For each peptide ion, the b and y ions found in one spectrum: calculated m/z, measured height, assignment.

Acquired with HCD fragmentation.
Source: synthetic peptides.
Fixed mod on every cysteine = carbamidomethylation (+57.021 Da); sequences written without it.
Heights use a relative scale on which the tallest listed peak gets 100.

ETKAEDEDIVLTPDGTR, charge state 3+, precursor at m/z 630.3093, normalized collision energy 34
peak 175.1190 17 "y(1)"
peak 231.0975 2 "b(2)"
peak 273.1375 33 "y(5)++"
peak 323.6614 7 "y(6)++"
peak 333.1881 79 "y(3)"
peak 359.1925 2 "b(3)"
peak 430.2296 6 "b(4)"
peak 448.2150 17 "y(4)"
peak 516.2300 2 "b(9)++"
peak 545.2678 100 "y(5)"
peak 646.3155 74 "y(6)"
peak 674.2991 7 "b(6)"
peak 759.3995 97 "y(7)"
peak 803.3417 4 "b(7)"
peak 858.4680 33 "y(8)"
peak 918.3687 73 "b(8)"
peak 1031.4528 28 "b(9)"
peak 1130.5211 14 "b(10)"

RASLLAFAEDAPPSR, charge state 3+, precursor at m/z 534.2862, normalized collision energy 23
peak 175.1190 3 "y(1)"
peak 228.6319 30 "y(4)++"
peak 262.1510 1 "y(2)"
peak 264.1505 3 "y(5)++"
peak 306.6950 5 "b(6)++"
peak 315.1775 1 "b(3)"
peak 359.2037 10 "y(3)"
peak 380.2292 25 "b(7)++"
peak 386.1852 4 "y(7)++"
peak 415.7478 31 "b(8)++"
peak 421.7038 5 "y(8)++"
peak 428.2616 4 "b(4)"
peak 456.2565 100 "y(4)"
peak 480.2691 11 "b(9)++"
peak 495.2380 5 "y(9)++"
peak 527.2936 29 "y(5)"
peak 530.7565 1 "y(10)++"
peak 537.7825 27 "b(10)++"
peak 541.3456 17 "b(5)"
peak 573.3011 5 "b(11)++"
peak 587.2986 6 "y(11)++"
peak 612.3828 62 "b(6)"
peak 621.8275 2 "b(12)++"
peak 642.3206 43 "y(6)"
peak 687.3566 28 "y(13)++"
peak 759.4512 47 "b(7)"
peak 771.3632 28 "y(7)"
peak 830.4883 25 "b(8)"
peak 842.4003 11 "y(8)"
peak 959.5309 4 "b(9)"
peak 989.4687 3 "y(9)"
peak 1074.5579 7 "b(10)"
peak 1145.5950 9 "b(11)"

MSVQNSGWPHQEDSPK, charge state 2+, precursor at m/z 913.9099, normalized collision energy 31
peak 219.0798 9 "b(2)"
peak 244.1656 15 "y(2)"
peak 331.1976 14 "y(3)"
peak 446.2245 7 "y(4)"
peak 560.2497 2 "b(5)"
peak 575.2672 8 "y(5)"
peak 703.3257 11 "y(6)"
peak 704.3032 2 "b(7)"
peak 755.3395 9 "y(13)++"
peak 804.8737 8 "y(14)++"
peak 840.3846 10 "y(7)"
peak 848.3897 4 "y(15)++"
peak 890.3825 3 "b(8)"
peak 937.4374 100 "y(8)"
peak 1123.5167 11 "y(9)"
peak 1124.4941 3 "b(10)"
peak 1180.5382 17 "y(10)"
peak 1267.5702 18 "y(11)"
peak 1381.5953 19 "b(12)"
peak 1381.6132 19 "y(12)"

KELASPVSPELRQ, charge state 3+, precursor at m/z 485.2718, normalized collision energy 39
peak 147.0764 14 "y(1)"
peak 258.1448 8 "b(2)"
peak 265.1526 2 "b(5)++"
peak 303.1775 7 "y(2)"
peak 313.6790 5 "b(6)++"
peak 321.6821 69 "y(5)++"
peak 365.1981 5 "y(6)++"
peak 371.2289 6 "b(3)"
peak 406.7292 2 "b(8)++"
peak 416.2616 69 "y(3)"
peak 442.2660 10 "b(4)"
peak 455.2556 1 "b(9)++"
peak 529.2980 100 "b(5)"
peak 542.2933 1 "y(10)++"
peak 545.3042 57 "y(4)"
peak 626.3508 11 "b(6)"
peak 642.3569 93 "y(5)"
peak 725.4192 12 "b(7)"
peak 729.3890 66 "y(6)"
peak 812.4512 2 "b(8)"
peak 828.4574 5 "y(7)"
peak 925.5101 1 "y(8)"

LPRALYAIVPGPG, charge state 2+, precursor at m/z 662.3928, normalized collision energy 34
peak 173.0921 88 "y(2)"
peak 211.1441 1 "b(2)"
peak 230.1135 35 "y(3)"
peak 327.1663 100 "y(4)"
peak 357.7185 1 "b(6)++"
peak 367.2452 1 "b(3)"
peak 393.2371 2 "b(7)++"
peak 426.2347 6 "y(5)"
peak 438.2823 1 "b(4)"
peak 449.7791 1 "b(8)++"
peak 551.3664 1 "b(5)"
peak 714.4297 2 "b(6)"
peak 785.4669 14 "b(7)"
peak 898.5509 35 "b(8)"
peak 997.6193 64 "b(9)"
peak 1151.6935 6 "b(11)"

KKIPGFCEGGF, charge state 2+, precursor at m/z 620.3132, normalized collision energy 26
peak 166.0863 14 "y(1)"
peak 223.1077 9 "y(2)"
peak 257.1972 14 "b(2)"
peak 280.1292 4 "y(3)"
peak 370.2813 100 "b(3)"
peak 409.1718 3 "y(4)"
peak 416.2309 1 "b(7)++"
peak 467.3340 3 "b(4)"
peak 480.7522 7 "b(8)++"
peak 509.2629 7 "b(9)++"
peak 524.3555 1 "b(5)"
peak 537.7737 14 "b(10)++"
peak 569.2025 8 "y(5)"
peak 671.4239 6 "b(6)"
peak 716.2708 1 "y(6)"
peak 773.2923 2 "y(7)"
peak 831.4545 3 "b(7)"
peak 870.3451 79 "y(8)"
peak 960.4971 5 "b(8)"
peak 983.4291 6 "y(9)"
peak 1017.5186 3 "b(9)"
peak 1074.5400 4 "b(10)"
peak 1111.5240 2 "y(10)"

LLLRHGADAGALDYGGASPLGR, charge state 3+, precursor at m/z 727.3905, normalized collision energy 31
peak 175.1190 7 "y(1)"
peak 221.6423 2 "y(4)++"
peak 227.1754 6 "b(2)"
peak 232.1404 4 "y(2)"
peak 345.2245 1 "y(3)"
peak 345.7241 2 "b(6)++"
peak 381.2427 3 "b(7)++"
peak 438.7561 29 "b(8)++"
peak 442.2773 18 "y(4)"
peak 474.2747 16 "b(9)++"
peak 496.3606 6 "b(4)"
peak 502.7854 96 "b(10)++"
peak 529.3093 23 "y(5)"
peak 538.3040 93 "b(11)++"
peak 553.2855 1 "y(11)++"
peak 594.8460 15 "b(12)++"
peak 600.3464 11 "y(6)"
peak 633.4195 5 "b(5)"
peak 652.3595 100 "b(13)++"
peak 657.3679 34 "y(7)"
peak 690.4410 1 "b(6)"
peak 710.3468 1 "y(15)++"
peak 714.3893 98 "y(8)"
peak 733.8912 10 "b(14)++"
peak 761.4781 3 "b(7)"
peak 762.4019 9 "b(15)++"
peak 790.9126 11 "b(16)++"
peak 826.4312 3 "b(17)++"
peak 842.9055 2 "y(18)++"
peak 869.9472 1 "b(18)++"
peak 876.5050 15 "b(8)"
peak 877.4526 49 "y(9)"
peak 918.4736 2 "b(19)++"
peak 920.9561 2 "y(19)++"
peak 947.5421 3 "b(9)"
peak 977.4981 6 "y(20)++"
peak 992.4796 53 "y(10)"
peak 1004.5636 8 "b(10)"
peak 1075.6007 21 "b(11)"
peak 1105.5636 12 "y(11)"
peak 1188.6848 4 "b(12)"
peak 1233.6222 3 "y(13)"
peak 1303.7117 12 "b(13)"

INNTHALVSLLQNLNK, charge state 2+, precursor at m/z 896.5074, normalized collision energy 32
peak 147.1128 25 "y(1)"
peak 228.1343 54 "b(2)"
peak 261.1557 100 "y(2)"
peak 342.1772 27 "b(3)"
peak 374.2398 34 "y(3)"
peak 443.2249 18 "b(4)"
peak 475.7563 5 "b(9)++"
peak 488.2827 56 "y(4)"
peak 532.2984 13 "b(10)++"
peak 580.2838 55 "b(5)"
peak 588.8404 8 "b(11)++"
peak 616.3413 40 "y(5)"
peak 651.3209 100 "b(6)"
peak 652.8697 9 "b(12)++"
peak 675.3986 21 "y(12)++"
peak 709.8912 7 "b(13)++"
peak 725.9225 5 "y(13)++"
peak 729.4254 34 "y(6)"
peak 764.4050 74 "b(7)"
peak 766.4332 9 "b(14)++"
peak 782.9439 9 "y(14)++"
peak 823.4547 4 "b(15)++"
peak 839.9654 13 "y(15)++"
peak 842.5094 15 "y(7)"
peak 863.4734 78 "b(8)"
peak 929.5414 78 "y(8)"
peak 950.5054 34 "b(9)"
peak 1028.6099 60 "y(9)"
peak 1063.5895 32 "b(10)"
peak 1141.6940 67 "y(10)"
peak 1176.6736 37 "b(11)"
peak 1212.7311 69 "y(11)"
peak 1304.7321 17 "b(12)"
peak 1349.7899 32 "y(12)"
peak 1418.7750 15 "b(13)"
peak 1450.8376 8 "y(13)"
peak 1531.8591 8 "b(14)"
peak 1564.8806 3 "y(14)"

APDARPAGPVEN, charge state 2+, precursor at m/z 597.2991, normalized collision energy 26
peak 133.0608 27 "y(1)"
peak 169.0972 6 "b(2)"
peak 262.1034 30 "y(2)"
peak 284.1241 11 "b(3)"
peak 355.1612 10 "b(4)"
peak 417.2169 12 "b(9)++"
peak 466.7511 39 "b(10)++"
peak 511.2623 37 "b(5)"
peak 531.2723 100 "b(11)++"
peak 561.7805 53 "y(11)++"
peak 679.3522 27 "b(7)"
peak 683.3359 22 "y(7)"
peak 736.3737 19 "b(8)"
peak 932.4948 89 "b(10)"
peak 1025.5011 23 "y(10)"
peak 1061.5375 51 "b(11)"

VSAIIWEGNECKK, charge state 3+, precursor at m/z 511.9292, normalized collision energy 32
peak 147.1128 16 "y(1)"
peak 187.1077 32 "b(2)"
peak 258.1448 13 "b(3)"
peak 275.2078 8 "y(2)"
peak 368.1763 4 "y(6)++"
peak 371.2289 6 "b(4)"
peak 432.6976 4 "y(7)++"
peak 435.2384 16 "y(3)"
peak 525.7373 54 "y(8)++"
peak 564.2810 7 "y(4)"
peak 582.2793 60 "y(9)++"
peak 638.8214 16 "y(10)++"
peak 674.3399 19 "y(11)++"
peak 678.3239 8 "y(5)"
peak 717.8559 31 "y(12)++"
peak 735.3454 70 "y(6)"
peak 864.3880 70 "y(7)"
peak 1050.4673 100 "y(8)"
peak 1163.5514 29 "y(9)"
peak 1276.6354 2 "y(10)"

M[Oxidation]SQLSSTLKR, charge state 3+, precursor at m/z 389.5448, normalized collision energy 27
peak 175.1190 30 "y(1)"
peak 208.6526 7 "y(3)++"
peak 235.0747 7 "b(2)"
peak 259.1765 10 "y(4)++"
peak 302.6925 20 "y(5)++"
peak 303.2139 16 "y(2)"
peak 346.2085 100 "y(6)++"
peak 363.1333 7 "b(3)"
peak 402.7505 73 "y(7)++"
peak 416.2980 30 "y(3)"
peak 466.7798 13 "y(8)++"
peak 476.2173 4 "b(4)"
peak 510.2958 35 "y(9)++"
peak 517.3456 28 "y(4)"
peak 604.3777 30 "y(5)"
peak 691.4097 53 "y(6)"
peak 804.4938 22 "y(7)"

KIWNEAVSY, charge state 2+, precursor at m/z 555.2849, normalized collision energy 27
peak 182.0812 61 "y(1)"
peak 242.1863 2 "b(2)"
peak 269.1132 100 "y(2)"
peak 336.1792 4 "b(5)++"
peak 368.1816 2 "y(3)"
peak 371.6978 5 "b(6)++"
peak 421.2320 1 "b(7)++"
peak 428.2656 4 "b(3)"
peak 439.2187 1 "y(4)"
peak 464.7480 7 "b(8)++"
peak 542.3085 2 "b(4)"
peak 671.3511 13 "b(5)"
peak 742.3882 33 "b(6)"
peak 841.4567 67 "b(7)"
peak 868.3835 1 "y(7)"
peak 928.4887 24 "b(8)"

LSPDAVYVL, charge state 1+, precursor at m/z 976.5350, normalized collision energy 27
peak 201.1234 4 "b(2)"
peak 231.1703 6 "y(2)"
peak 298.1761 1 "b(3)"
peak 394.2336 4 "y(3)"
peak 413.2031 6 "b(4)"
peak 484.2402 48 "b(5)"
peak 493.3021 2 "y(4)"
peak 564.3392 1 "y(5)"
peak 583.3086 100 "b(6)"
peak 746.3719 81 "b(7)"
peak 776.4189 36 "y(7)"
peak 845.4404 50 "b(8)"
peak 863.4509 2 "y(8)"

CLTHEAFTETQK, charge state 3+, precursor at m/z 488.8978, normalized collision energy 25
peak 147.1128 22 "y(1)"
peak 253.1345 1 "y(4)++"
peak 256.6179 5 "b(4)++"
peak 274.1220 15 "b(2)"
peak 275.1714 6 "y(2)"
peak 303.6583 17 "y(5)++"
peak 321.1392 49 "b(5)++"
peak 356.6578 46 "b(6)++"
peak 375.1697 3 "b(3)"
peak 376.2191 27 "y(3)"
peak 377.1925 14 "y(6)++"
peak 430.1920 8 "b(7)++"
peak 480.7158 9 "b(8)++"
peak 505.2617 42 "y(4)"
peak 512.2286 14 "b(4)"
peak 545.2371 3 "b(9)++"
peak 545.7618 14 "y(9)++"
peak 596.2856 98 "y(10)++"
peak 606.3093 100 "y(5)"
peak 641.2712 11 "b(5)"
peak 652.8277 26 "y(11)++"
peak 712.3083 49 "b(6)"
peak 753.3777 52 "y(6)"
peak 824.4149 27 "y(7)"
peak 859.3767 17 "b(7)"
peak 953.4575 15 "y(8)"
peak 960.4244 4 "b(8)"
peak 1089.4669 3 "b(9)"